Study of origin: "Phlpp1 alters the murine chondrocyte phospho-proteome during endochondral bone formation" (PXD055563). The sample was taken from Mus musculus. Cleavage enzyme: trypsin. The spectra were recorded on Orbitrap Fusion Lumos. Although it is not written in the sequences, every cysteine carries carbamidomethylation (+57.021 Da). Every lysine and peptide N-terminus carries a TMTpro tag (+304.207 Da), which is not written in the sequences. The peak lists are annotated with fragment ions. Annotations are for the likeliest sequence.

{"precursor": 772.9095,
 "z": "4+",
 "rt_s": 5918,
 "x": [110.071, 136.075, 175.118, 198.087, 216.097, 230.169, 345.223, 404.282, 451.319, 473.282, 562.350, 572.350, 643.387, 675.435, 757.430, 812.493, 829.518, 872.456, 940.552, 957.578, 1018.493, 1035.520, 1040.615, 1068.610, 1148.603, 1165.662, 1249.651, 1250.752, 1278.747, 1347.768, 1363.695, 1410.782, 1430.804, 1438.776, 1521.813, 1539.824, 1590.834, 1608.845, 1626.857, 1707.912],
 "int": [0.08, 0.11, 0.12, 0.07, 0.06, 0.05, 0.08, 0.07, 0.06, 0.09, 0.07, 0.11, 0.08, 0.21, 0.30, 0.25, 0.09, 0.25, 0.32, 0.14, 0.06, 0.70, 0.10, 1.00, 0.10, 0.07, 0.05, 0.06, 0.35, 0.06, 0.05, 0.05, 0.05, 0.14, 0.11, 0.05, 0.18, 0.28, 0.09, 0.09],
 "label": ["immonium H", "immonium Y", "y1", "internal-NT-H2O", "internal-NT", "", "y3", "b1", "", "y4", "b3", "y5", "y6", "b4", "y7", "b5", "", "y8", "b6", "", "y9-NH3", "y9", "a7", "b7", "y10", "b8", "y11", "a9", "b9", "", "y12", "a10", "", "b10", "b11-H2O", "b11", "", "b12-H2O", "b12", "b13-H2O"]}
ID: VTGLHQQPLCTSVNTIYDNAVQGLR (confidence 99%)
Theoretical neutral mass: 3087.6096 Da; Error: -0.2 ppm; Share of listed intensity explained: 90%; Cleavages seen: 22 of 24; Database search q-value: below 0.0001; Source protein: Leucine-rich repeat-containing protein 59 (Lrrc59, Q922Q8); Protein's organism: Mus musculus; Measured neutral mass: 3087.609 Da